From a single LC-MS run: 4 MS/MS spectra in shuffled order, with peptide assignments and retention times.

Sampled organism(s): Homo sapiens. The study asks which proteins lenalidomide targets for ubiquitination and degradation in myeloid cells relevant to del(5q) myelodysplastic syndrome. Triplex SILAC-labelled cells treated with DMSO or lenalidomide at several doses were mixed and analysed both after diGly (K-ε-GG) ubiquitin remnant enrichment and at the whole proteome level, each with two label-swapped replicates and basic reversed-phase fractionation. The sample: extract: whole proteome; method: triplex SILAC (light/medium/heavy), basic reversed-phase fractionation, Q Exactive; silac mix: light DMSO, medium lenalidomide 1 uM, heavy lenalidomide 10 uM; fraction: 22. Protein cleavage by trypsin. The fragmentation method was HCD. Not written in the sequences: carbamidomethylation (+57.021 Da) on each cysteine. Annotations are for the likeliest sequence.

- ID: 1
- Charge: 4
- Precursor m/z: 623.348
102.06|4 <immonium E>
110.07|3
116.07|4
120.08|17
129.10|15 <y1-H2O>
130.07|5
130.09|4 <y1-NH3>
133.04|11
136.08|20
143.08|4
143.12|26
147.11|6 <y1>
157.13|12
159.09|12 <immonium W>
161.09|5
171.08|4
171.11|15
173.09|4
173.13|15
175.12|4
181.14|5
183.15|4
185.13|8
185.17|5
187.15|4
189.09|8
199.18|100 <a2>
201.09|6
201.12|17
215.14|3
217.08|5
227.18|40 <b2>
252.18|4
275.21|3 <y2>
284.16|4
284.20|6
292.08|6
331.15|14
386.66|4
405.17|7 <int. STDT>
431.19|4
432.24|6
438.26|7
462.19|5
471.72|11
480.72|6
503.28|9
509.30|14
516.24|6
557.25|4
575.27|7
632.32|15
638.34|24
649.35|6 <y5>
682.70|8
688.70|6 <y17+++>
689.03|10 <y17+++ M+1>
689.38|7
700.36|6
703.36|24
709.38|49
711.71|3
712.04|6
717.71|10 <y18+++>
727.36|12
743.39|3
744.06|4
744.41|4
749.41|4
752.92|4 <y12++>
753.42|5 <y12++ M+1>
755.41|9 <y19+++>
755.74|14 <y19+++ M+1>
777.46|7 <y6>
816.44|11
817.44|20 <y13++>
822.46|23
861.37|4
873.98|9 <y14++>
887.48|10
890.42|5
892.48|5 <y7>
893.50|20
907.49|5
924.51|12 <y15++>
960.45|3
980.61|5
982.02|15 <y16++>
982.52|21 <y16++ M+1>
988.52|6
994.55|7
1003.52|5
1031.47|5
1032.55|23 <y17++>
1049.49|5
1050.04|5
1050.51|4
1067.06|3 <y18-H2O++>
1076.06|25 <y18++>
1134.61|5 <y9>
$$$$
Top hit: LILSTDTLEELKEIDKGMWKK
Est. probability: 99%
tR = 80.8 min

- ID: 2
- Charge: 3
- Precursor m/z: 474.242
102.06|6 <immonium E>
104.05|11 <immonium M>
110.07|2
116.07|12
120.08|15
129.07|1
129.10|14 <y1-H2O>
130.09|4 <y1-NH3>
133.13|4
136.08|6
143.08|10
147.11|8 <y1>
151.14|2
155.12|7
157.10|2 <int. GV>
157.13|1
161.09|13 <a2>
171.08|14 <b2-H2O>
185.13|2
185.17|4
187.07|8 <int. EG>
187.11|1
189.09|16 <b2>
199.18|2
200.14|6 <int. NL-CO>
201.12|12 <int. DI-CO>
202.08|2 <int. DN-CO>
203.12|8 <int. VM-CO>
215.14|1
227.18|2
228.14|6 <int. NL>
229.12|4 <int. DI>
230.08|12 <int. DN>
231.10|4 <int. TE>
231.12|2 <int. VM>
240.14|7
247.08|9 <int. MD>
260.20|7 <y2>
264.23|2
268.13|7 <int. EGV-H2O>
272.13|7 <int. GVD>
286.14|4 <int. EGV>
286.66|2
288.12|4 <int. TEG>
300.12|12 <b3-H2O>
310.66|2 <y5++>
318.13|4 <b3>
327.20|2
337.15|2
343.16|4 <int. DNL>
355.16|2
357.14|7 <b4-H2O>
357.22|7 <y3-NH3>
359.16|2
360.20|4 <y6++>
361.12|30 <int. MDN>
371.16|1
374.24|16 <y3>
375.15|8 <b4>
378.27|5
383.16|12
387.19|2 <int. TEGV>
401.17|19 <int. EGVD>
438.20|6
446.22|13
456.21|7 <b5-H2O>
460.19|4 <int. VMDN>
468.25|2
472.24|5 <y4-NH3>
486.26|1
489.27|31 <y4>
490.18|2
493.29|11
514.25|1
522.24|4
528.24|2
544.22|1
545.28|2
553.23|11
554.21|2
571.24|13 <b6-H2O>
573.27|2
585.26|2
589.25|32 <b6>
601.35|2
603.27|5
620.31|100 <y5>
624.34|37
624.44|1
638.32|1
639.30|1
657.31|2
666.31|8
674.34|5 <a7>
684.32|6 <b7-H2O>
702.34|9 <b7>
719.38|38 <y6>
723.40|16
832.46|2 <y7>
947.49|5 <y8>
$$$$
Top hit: STEGVDIVMDNLK
Est. probability: 99%
tR = 65.9 min

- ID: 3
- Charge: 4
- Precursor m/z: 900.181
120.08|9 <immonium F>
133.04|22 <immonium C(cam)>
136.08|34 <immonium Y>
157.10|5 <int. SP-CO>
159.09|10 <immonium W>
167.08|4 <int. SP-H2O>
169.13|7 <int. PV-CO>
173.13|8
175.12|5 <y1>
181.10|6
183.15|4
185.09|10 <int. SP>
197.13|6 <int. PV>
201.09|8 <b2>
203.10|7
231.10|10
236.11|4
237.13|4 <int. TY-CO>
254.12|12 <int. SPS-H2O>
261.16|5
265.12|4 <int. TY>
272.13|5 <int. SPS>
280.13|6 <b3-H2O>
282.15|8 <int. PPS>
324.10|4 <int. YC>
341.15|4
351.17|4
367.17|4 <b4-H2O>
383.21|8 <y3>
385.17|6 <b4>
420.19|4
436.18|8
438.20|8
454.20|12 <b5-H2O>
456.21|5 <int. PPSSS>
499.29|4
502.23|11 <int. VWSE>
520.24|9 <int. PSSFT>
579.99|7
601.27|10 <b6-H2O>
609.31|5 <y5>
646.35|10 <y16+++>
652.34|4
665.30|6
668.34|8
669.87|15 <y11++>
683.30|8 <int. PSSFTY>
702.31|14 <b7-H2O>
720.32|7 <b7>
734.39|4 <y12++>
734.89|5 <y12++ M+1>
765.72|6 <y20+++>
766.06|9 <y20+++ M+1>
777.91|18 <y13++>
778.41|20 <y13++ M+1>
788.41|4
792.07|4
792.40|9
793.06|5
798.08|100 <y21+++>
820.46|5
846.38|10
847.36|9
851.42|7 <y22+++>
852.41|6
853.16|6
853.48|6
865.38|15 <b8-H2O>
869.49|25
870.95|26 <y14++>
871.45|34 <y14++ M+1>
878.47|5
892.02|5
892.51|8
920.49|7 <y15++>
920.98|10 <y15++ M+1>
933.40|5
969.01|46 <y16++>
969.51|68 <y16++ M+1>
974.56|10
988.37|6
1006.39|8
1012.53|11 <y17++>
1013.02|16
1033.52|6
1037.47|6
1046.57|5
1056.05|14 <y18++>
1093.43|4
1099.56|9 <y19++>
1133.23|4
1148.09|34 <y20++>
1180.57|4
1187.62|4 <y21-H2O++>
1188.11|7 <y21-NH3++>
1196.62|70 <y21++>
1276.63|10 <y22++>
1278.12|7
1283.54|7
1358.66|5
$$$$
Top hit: [+42.0106]-ASPSSFTYYCPPSSSPVWSEPLYSLRPEHAR
Est. probability: 99%
tR = 85.9 min

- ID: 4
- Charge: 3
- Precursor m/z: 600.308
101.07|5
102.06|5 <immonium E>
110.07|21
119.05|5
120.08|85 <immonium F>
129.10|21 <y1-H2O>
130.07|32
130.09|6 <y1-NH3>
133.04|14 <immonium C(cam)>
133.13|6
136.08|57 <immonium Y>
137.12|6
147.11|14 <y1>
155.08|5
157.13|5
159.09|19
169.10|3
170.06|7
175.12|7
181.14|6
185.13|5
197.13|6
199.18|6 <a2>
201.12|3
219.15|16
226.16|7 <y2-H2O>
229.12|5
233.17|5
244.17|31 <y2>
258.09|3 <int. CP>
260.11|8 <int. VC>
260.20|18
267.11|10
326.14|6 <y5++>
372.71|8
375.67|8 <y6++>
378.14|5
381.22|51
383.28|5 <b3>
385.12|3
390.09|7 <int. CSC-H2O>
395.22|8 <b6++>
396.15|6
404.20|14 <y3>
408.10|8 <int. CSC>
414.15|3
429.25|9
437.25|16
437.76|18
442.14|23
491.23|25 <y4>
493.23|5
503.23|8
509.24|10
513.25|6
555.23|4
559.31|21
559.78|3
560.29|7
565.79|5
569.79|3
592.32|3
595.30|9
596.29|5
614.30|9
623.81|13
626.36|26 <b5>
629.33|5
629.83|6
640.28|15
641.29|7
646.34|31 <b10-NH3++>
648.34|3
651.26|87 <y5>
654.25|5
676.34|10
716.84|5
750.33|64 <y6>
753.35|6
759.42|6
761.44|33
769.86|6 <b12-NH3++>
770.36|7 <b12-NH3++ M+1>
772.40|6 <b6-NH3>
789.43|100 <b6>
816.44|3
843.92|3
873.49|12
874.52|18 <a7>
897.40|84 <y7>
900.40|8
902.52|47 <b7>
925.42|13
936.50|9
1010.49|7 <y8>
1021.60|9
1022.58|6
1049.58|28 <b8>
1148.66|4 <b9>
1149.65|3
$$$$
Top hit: ILRENYLFVCSCPK
Est. probability: 99%
tR = 55.9 min